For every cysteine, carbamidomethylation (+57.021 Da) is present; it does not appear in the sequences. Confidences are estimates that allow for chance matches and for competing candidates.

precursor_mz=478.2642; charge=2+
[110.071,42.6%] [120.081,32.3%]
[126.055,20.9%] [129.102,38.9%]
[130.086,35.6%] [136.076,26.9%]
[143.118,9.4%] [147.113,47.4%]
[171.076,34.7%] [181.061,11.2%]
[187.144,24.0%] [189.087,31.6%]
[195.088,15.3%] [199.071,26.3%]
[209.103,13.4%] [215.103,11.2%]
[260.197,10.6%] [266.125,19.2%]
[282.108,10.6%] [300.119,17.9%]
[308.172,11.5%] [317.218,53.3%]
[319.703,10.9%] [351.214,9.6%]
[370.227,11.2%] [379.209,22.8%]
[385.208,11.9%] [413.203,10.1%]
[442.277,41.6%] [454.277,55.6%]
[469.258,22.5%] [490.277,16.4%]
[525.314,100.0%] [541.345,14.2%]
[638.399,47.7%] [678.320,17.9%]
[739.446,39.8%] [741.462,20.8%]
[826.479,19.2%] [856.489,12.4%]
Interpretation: ESTLAHGLK
Confidence: 99%
Modifications: none
Mass error: +0.4 ppm
Intensity explained: 70%
Bonds covered: 8 of 8
Neutral mass: 954.514 Da
Stretches of unproven order: none
Fragment ions: {"525.314": "y5", "454.277": "y4", "317.218": "y3", "638.399": "y6", "147.113": "y1", "110.071": "H immonium", "739.446": "y7", "129.102": "y1-18", "130.086": "y1-17", "189.087": "a2", "199.071": "b2-18", "379.209": "int LAHG", "469.258": "p-18^2+", "826.479": "y8", "266.125": "int AHG", "678.320": "b7-18", "300.119": "b3-18", "195.088": "int HG", "209.103": "int AH", "308.172": "int HGL", "370.227": "y7^2+", "319.703": "y6^2+", "260.197": "y2", "413.203": "b4-18"}

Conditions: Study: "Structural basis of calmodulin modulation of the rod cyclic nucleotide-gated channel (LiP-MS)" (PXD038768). The sample under study is from Bos taurus. Experimental condition: material: rod outer segment membranes. The proteins underwent trypsin digestion. Acquired on Orbitrap Exploris 480 with HCD.